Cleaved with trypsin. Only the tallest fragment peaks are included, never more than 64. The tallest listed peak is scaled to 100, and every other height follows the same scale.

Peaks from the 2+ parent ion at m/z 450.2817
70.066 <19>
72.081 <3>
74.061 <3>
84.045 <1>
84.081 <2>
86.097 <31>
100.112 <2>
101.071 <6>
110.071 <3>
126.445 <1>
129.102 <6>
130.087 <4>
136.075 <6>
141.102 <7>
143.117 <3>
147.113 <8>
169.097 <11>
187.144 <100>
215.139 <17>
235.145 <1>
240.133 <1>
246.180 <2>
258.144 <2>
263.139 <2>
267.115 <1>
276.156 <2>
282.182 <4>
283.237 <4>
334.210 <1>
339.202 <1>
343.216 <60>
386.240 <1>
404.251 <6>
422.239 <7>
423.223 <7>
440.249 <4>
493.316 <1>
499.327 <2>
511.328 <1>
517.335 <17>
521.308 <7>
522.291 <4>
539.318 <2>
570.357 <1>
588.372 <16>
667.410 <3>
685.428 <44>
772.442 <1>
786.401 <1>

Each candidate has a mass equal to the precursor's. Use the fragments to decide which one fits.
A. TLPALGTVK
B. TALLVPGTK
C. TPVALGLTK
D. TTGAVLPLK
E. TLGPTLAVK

Choose A, TLPALGTVK. How many b and y ions match? 8 for A, 1 for B, 2 for C, 1 for D and 5 for E.

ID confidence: 99%
Peak identities: y1 +K 147.11; y2 +V 246.18; y4 +GT 404.25; y5 +L 517.34; y6 +A 588.37; y7 +P 685.43; y7++ 343.22; b2 +TL 215.14; y1-H2O 129.10; y1-NH3 130.09; y4-H2O 386.24; y5-H2O 499.33; y6-H2O 570.36; y7-H2O 667.41; y7-H2O++ 334.21; a1 74.06; a2 187.14; PA-CO internal 141.10; PA internal 169.10; GTV-H2O internal 240.13; GTV internal 258.14; LPA internal 282.18; PALG internal 339.20; PALGT internal 440.25; PALGTV internal 539.32; imm(P) 70.07; imm(V) 72.08; imm(K-NH3) 84.08; imm(L/I) 86.10